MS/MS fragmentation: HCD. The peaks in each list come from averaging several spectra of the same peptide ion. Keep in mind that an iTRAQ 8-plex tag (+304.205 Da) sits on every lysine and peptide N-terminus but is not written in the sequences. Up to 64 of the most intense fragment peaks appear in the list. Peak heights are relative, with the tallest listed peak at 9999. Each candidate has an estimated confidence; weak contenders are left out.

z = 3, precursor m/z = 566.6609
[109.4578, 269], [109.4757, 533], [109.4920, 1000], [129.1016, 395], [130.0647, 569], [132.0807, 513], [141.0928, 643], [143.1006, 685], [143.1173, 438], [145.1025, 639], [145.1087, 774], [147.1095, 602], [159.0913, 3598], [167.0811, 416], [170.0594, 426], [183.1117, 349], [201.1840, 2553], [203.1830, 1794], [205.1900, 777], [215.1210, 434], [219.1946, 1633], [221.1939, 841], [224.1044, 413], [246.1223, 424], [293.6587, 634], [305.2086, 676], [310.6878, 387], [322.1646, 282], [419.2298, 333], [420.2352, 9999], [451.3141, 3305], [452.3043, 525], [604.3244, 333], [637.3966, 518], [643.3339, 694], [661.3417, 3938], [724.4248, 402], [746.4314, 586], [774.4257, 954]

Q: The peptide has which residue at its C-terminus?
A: K (lysine).

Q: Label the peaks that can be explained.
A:
b1 420.2352
b4 661.3417
Imm-W 159.0913
y1 451.3141
b5 774.4257
b4-18 643.3339
whole tag 305.2086
a5 746.4314
y2 637.3966
y3 724.4248
y2-17^2 310.6878
b3 604.3244

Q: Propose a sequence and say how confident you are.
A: DPSGILSSWK 0.99

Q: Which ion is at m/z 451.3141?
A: The peak at m/z 451.3141 is y1: the last residue (K), charge 1+.

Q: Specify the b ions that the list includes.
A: b1, b3, b4 and b5.